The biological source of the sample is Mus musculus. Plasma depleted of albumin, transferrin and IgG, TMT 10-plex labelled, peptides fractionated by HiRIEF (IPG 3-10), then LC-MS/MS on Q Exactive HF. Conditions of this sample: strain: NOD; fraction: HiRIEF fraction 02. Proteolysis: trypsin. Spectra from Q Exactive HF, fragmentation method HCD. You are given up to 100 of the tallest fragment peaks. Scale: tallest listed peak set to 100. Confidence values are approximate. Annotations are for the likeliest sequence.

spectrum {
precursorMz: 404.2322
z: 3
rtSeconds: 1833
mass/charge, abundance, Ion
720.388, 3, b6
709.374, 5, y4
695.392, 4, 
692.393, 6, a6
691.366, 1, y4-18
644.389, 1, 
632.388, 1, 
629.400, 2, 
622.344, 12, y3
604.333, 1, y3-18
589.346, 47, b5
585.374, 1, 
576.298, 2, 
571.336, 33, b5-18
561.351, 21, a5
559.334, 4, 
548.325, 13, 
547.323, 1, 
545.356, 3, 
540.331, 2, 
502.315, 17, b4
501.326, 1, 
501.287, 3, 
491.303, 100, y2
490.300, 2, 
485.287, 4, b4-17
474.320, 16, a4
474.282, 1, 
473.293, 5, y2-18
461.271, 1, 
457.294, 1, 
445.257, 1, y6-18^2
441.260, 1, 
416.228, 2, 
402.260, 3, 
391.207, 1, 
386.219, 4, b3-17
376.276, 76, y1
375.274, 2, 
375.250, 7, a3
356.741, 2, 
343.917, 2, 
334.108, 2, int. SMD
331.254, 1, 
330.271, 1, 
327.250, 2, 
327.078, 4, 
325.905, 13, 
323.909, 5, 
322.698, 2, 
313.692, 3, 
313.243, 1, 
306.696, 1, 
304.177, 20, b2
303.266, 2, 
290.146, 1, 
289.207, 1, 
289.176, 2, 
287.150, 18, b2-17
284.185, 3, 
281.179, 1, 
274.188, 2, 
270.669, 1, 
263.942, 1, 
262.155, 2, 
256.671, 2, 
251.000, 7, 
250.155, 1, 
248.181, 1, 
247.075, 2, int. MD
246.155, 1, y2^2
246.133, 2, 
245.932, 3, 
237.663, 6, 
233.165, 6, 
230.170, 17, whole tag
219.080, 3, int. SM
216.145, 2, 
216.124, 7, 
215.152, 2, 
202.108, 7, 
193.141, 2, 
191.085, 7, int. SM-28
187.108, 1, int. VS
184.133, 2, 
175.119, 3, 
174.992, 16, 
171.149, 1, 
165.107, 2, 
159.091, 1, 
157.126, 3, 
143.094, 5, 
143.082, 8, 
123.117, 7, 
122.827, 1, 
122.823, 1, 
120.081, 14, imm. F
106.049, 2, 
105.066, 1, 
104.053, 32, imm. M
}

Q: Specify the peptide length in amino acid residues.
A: Its length is 8 residues.

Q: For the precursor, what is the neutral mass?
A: 1209.675 Da, the result of (m/z minus 1.00728) times 3.

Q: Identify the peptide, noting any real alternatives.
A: FRVVSMDK(tmt)
Confidence in the match: 0.95
Lower-ranked matches: -